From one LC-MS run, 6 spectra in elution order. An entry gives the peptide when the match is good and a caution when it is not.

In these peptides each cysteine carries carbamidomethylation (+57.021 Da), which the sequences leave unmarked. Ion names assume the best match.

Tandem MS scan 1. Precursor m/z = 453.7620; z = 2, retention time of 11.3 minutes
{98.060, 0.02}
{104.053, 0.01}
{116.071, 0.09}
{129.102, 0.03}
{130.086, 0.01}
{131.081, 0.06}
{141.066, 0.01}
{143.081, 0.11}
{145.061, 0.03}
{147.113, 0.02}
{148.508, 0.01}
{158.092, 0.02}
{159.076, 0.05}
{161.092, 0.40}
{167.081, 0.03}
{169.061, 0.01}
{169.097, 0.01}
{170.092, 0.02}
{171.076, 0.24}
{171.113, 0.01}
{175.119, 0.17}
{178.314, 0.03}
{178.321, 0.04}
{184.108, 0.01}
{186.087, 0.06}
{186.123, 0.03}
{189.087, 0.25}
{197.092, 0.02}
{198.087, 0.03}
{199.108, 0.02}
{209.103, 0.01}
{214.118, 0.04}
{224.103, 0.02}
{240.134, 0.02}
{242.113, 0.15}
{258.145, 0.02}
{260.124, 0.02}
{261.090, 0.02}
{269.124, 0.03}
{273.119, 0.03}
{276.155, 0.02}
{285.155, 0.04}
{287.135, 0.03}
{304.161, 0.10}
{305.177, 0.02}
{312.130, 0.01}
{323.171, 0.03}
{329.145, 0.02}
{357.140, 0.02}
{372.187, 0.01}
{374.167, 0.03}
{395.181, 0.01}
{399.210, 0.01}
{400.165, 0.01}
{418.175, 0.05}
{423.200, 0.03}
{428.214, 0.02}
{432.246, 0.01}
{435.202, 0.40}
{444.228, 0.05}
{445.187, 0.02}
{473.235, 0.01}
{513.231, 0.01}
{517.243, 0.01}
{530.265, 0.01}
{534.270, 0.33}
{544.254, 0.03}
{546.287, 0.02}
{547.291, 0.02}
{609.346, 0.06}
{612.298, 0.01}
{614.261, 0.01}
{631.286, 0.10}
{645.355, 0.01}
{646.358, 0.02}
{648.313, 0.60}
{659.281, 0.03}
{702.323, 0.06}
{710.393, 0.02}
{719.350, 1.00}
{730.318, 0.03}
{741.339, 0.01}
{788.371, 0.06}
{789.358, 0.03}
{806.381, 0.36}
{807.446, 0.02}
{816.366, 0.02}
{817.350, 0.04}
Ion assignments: {"175.12": "y1 +R", "399.21": "y3 +HS", "609.35": "y5 +PL", "305.18": "y5^2+", "710.39": "y6 +T", "807.45": "y7 +P", "158.09": "y1-NH3"}
Rank 1: VPTPLHSR (confidence 0.70); alternatively other (confidence 0.30)
Likely also present: TSANVMER/2 at m/z 454.22, with b2 189.09, b3 260.12, y2 304.16, b4 374.17, y3 435.20, b5 473.24, y4 534.27, y5 648.31, y6 719.35, y7 806.38

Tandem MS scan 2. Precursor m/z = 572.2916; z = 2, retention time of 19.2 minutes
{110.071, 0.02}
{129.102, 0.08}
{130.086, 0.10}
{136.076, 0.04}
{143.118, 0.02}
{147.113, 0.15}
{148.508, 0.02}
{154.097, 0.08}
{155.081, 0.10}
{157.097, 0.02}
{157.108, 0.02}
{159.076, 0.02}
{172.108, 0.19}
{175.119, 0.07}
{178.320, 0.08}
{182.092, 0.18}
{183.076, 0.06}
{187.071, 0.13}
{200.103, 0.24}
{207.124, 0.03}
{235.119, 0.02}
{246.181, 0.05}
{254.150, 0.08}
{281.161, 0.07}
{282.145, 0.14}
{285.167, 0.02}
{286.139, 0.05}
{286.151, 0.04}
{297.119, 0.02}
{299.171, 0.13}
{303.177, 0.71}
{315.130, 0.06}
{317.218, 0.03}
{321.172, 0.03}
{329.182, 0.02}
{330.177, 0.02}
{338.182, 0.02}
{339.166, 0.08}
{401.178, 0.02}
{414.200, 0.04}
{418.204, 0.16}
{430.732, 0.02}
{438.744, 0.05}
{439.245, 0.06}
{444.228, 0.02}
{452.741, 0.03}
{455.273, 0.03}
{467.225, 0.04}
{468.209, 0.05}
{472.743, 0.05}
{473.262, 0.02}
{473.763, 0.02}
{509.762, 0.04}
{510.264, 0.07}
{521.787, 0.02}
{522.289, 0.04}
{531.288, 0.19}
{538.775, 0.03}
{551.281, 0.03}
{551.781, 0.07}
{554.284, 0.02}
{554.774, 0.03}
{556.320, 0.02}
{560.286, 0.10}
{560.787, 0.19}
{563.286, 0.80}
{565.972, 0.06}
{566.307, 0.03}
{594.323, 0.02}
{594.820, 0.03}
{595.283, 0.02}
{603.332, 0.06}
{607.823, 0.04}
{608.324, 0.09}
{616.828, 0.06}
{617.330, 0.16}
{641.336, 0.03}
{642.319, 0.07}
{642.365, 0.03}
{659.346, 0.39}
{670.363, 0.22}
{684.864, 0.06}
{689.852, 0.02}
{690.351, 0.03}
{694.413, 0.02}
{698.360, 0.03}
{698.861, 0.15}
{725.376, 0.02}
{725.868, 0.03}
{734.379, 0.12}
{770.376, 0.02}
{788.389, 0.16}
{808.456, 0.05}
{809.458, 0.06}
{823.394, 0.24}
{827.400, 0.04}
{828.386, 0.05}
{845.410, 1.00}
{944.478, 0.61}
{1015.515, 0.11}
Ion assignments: {"175.12": "y1 +R", "303.18": "y2 +Q", "418.20": "y3 +D", "531.29": "y4 +L", "659.35": "y5 +Q", "330.18": "y5^2+", "788.39": "y6 +E", "845.41": "y7 +G", "944.48": "y8 +V", "472.74": "y8^2+", "1015.52": "y9 +A", "200.10": "b2 +QA", "299.17": "b3 +V", "157.11": "y1-H2O", "286.15": "y2-NH3", "401.18": "y3-NH3", "641.34": "y5-H2O", "642.32": "y5-NH3", "321.17": "y5-H2O^2+", "770.38": "y6-H2O", "827.40": "y7-H2O", "828.39": "y7-NH3", "414.20": "y7-H2O^2+", "182.09": "b2-H2O", "183.08": "b2-NH3", "281.16": "b3-H2O", "282.15": "b3-NH3", "338.18": "b4-H2O", "339.17": "b4-NH3", "467.23": "b5-H2O", "468.21": "b5-NH3", "595.28": "b6-H2O", "823.39": "b8-H2O", "172.11": "a2", "563.29": "parent-H2O^2+", "129.10": "internal VG-CO", "157.10": "internal VG", "159.08": "internal GE-CO", "187.07": "internal GE", "286.14": "internal VGE", "297.12": "internal GEQ-H2O", "315.13": "internal GEQ"}
Rank 1: QAVGEQLDQR (confidence 0.99)
Precursor error: +0.6 ppm
Likely also present: RQAVTNPHNTLYAVK/3 at m/z 571.31, with y1 147.11, y2 246.18, b2 285.17, y3 317.22, b4 455.27, b5 556.32, b6 670.36, y6 694.41, y7 808.46

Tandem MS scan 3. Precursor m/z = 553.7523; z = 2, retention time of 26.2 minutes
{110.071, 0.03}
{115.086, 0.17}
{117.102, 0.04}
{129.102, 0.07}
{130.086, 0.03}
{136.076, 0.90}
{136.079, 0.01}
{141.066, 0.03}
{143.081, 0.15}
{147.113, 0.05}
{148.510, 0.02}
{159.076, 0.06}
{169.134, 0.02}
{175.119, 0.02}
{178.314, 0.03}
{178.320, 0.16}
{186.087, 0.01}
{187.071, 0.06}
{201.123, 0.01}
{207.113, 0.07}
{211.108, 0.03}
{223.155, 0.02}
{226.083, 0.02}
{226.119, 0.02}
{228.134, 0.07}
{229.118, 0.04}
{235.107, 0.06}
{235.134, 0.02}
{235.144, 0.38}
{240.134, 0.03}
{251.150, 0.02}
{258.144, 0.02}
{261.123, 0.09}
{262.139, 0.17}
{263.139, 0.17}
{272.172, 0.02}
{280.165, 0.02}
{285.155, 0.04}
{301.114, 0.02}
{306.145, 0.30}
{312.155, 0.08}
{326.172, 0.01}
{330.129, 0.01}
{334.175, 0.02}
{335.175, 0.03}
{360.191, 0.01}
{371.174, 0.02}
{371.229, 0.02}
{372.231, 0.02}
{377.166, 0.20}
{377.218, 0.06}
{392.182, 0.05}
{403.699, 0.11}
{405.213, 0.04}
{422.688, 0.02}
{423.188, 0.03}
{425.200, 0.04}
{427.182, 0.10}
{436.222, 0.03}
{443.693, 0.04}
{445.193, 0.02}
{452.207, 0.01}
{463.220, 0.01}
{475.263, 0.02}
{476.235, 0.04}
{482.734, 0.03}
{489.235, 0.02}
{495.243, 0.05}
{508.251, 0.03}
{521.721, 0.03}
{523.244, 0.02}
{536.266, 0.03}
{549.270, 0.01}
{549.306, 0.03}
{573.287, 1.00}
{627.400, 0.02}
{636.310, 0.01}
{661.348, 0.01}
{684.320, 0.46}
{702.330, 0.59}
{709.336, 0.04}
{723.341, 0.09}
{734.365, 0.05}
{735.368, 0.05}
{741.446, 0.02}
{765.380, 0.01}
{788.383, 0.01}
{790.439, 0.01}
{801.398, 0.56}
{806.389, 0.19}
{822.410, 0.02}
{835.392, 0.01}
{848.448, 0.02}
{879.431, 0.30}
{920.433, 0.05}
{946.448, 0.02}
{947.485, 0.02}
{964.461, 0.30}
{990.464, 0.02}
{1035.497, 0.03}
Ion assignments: {"147.11": "y1 +K", "335.18": "y3 +GM", "436.22": "y4 +T", "549.31": "y5 +I", "709.34": "y6 +C", "806.39": "y7 +P", "403.70": "y7^2+", "920.43": "y8 +N", "187.07": "b2 +GE", "301.11": "b3 +N", "129.10": "y1-H2O", "130.09": "y1-NH3", "261.12": "y2-NH3", "788.38": "y7-H2O", "452.21": "y8-NH3^2+", "159.08": "a2"}
Rank 1: GENPCITGMK (confidence 0.90)
Precursor error: +0.4 ppm
Likely also present: AAYVEPVDDK/2 at m/z 553.77, with b2 143.08, y2 262.14, b3 306.15, y3 377.17, b4 405.21, y4 476.24, y5 573.29, y6 702.33, y7 801.40, y8 964.46, y9 1035.50

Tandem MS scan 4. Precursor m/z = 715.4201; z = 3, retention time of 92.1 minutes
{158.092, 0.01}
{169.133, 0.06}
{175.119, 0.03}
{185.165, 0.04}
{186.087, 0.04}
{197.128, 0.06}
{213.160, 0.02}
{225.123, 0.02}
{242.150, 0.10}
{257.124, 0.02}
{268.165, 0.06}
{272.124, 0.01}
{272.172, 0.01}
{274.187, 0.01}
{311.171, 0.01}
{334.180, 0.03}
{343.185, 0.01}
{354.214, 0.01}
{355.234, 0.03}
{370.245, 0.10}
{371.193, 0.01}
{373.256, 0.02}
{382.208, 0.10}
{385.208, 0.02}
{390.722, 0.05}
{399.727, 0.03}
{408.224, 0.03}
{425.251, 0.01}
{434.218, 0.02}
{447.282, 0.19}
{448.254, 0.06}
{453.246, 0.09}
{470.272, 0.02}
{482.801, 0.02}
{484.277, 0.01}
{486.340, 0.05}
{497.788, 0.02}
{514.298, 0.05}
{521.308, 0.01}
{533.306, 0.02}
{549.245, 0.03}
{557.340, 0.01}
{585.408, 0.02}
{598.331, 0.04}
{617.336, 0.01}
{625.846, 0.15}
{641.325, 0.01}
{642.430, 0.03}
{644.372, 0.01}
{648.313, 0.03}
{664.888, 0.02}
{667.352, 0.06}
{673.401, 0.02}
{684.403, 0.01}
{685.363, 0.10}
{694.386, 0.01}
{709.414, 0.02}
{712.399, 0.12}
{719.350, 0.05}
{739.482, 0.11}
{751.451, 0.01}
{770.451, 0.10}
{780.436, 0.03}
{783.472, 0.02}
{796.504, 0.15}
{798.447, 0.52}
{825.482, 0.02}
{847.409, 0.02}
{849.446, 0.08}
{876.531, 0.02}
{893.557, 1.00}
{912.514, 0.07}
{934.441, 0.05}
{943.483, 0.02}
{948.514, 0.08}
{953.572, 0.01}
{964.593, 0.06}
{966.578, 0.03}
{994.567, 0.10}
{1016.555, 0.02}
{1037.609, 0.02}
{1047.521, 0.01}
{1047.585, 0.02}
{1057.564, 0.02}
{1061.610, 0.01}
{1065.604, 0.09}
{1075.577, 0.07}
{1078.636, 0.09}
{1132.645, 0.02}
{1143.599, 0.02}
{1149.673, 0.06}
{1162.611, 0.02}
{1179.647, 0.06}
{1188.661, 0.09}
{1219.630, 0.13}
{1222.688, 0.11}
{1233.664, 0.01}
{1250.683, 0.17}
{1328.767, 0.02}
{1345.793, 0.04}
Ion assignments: {"175.12": "y1 +R", "274.19": "y2 +V", "373.26": "y3 +V", "486.34": "y4 +I", "585.41": "y5 +V", "642.43": "y6 +G", "739.48": "y7 +P", "370.25": "y7^2+", "796.50": "y8 +G", "893.56": "y9 +P", "447.28": "y9^2+", "964.59": "y10 +A", "482.80": "y10^2+", "1078.64": "y11 +N", "1149.67": "y12 +A", "1345.79": "y14 +PV", "673.40": "y14^2+", "470.27": "b4", "598.33": "b5 +Q", "685.36": "b6 +S", "343.19": "b6^2+", "798.45": "b7 +L", "399.73": "b7^2+", "448.25": "b8^2+ +P", "994.57": "b9 +V", "497.79": "b9^2+", "1065.60": "b10 +A", "533.31": "b10^2+", "1179.65": "b11 +N", "1250.68": "b12 +A", "625.85": "b12^2+", "158.09": "y1-NH3", "876.53": "y9-NH3", "1061.61": "y11-NH3", "1132.65": "y12-NH3", "1328.77": "y14-NH3", "664.89": "y14-NH3^2+", "382.21": "b3-NH3", "453.25": "b4-NH3", "667.35": "b6-H2O", "334.18": "b6-H2O^2+", "780.44": "b7-H2O", "390.72": "b7-H2O^2+", "1047.59": "b10-H2O", "1162.61": "b11-NH3", "1233.66": "b12-NH3", "617.34": "b12-NH3^2+", "770.45": "a7", "966.58": "a9", "1037.61": "a10", "1222.69": "a12", "709.41": "parent-NH3^3+", "169.13": "internal PV-CO", "185.17": "internal VI-CO", "186.09": "internal AN", "197.13": "internal PV", "213.16": "internal VI", "257.12": "internal ANA", "268.17": "internal PVA", "311.17": "internal GPGV", "408.22": "internal PGPGV", "521.31": "internal PGPGVI"}
Rank 1: RELAQSLPVANAPGPGVIVVR isolated at M+1 (confidence 0.90)

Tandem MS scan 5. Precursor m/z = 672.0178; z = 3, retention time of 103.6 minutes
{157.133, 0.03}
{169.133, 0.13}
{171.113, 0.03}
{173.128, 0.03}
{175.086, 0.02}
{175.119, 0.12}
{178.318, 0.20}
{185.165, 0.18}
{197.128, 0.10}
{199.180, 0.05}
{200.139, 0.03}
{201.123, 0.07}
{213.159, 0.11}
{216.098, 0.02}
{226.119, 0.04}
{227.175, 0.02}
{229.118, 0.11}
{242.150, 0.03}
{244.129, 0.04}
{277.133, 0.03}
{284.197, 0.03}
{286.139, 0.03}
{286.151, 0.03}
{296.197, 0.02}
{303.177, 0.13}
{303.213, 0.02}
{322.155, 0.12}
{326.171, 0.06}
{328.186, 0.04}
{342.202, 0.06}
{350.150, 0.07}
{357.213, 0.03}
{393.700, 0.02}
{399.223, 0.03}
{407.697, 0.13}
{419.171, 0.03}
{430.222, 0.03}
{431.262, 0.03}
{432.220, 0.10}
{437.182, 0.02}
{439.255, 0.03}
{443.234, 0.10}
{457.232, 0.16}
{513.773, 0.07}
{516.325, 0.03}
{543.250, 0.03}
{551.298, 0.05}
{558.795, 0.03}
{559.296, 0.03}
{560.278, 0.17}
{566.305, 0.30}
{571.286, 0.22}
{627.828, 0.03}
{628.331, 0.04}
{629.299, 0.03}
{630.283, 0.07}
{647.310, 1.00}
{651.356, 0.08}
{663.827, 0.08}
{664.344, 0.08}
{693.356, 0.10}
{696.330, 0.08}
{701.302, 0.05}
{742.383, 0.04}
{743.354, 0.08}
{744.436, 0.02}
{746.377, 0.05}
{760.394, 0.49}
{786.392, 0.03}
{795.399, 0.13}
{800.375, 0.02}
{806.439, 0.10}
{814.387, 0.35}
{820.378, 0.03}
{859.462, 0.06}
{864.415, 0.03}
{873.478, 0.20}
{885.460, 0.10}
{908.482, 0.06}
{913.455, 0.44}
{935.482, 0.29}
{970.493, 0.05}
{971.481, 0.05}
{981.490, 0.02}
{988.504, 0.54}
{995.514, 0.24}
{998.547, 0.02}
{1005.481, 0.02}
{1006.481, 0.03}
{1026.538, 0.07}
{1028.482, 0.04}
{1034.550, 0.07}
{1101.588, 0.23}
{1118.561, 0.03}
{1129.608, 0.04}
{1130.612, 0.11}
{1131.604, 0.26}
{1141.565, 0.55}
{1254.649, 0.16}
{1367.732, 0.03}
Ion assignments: nothing assigned
Rank 1: no reliable match

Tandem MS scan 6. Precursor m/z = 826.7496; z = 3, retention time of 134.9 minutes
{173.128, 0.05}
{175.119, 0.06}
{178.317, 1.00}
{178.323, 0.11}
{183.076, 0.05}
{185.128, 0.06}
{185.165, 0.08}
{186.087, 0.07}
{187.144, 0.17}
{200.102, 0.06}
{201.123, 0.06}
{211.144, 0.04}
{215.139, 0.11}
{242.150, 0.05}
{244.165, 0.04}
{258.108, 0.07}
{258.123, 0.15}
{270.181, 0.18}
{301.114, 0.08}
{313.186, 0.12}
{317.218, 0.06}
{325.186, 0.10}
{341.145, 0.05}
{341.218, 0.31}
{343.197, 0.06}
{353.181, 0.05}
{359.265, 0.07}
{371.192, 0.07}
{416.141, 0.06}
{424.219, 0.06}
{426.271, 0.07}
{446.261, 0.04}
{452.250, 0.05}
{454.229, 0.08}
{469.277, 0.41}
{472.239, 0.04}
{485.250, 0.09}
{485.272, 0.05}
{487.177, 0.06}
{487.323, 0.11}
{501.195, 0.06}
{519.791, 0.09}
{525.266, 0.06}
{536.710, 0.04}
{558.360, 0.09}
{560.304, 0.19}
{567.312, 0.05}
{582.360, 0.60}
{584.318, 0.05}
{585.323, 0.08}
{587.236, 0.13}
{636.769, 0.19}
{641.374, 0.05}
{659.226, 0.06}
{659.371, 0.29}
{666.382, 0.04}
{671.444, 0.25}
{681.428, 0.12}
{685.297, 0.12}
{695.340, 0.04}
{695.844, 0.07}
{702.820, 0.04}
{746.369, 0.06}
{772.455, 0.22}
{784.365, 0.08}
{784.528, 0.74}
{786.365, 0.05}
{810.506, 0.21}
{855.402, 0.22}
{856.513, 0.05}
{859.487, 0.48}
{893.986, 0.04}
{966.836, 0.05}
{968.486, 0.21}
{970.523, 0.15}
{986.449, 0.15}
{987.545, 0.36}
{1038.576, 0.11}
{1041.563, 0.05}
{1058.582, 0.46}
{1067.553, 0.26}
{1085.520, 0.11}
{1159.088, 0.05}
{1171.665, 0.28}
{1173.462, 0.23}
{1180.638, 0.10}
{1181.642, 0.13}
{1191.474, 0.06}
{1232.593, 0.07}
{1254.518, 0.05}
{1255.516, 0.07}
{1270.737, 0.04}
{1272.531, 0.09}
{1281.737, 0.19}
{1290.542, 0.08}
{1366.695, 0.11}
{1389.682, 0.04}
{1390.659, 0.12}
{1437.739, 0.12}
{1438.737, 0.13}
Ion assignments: nothing assigned
Rank 1: unassigned

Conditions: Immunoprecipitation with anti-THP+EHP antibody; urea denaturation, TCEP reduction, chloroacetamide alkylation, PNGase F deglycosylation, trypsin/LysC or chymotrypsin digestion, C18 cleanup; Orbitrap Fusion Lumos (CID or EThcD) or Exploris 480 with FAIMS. Sample details: organism: Homo sapiens; method: Orbitrap Fusion Lumos, trypsin digest, EThcD. The digestion used trypsin. These are HCD spectra.